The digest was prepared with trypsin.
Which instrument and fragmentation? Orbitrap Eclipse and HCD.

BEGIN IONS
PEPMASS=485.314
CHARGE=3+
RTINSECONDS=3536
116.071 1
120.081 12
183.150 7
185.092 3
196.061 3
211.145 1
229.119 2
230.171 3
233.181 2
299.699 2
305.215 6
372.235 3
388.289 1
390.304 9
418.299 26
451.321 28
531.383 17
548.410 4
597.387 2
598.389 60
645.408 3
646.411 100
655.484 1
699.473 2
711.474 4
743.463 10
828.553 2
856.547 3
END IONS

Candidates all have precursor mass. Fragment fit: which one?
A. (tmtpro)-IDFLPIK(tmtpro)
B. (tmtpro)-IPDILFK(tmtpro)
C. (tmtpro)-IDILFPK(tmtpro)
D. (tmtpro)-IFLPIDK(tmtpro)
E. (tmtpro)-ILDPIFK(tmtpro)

Choice E ((tmtpro)-ILDPIFK(tmtpro)).

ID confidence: very high
Peaks accounted for: 646.411 -> b3; 598.389 -> y2; 451.321 -> y1; 418.299 -> b1; 531.383 -> b2; 120.081 -> F immonium; 743.463 -> b4; 390.304 -> a1; 183.150 -> int(PI-CO); 305.215 -> intact tag; 711.474 -> y3; 856.547 -> b5; 229.119 -> int(LD); 299.699 -> y2^2; 828.553 -> a5; 211.145 -> int(PI)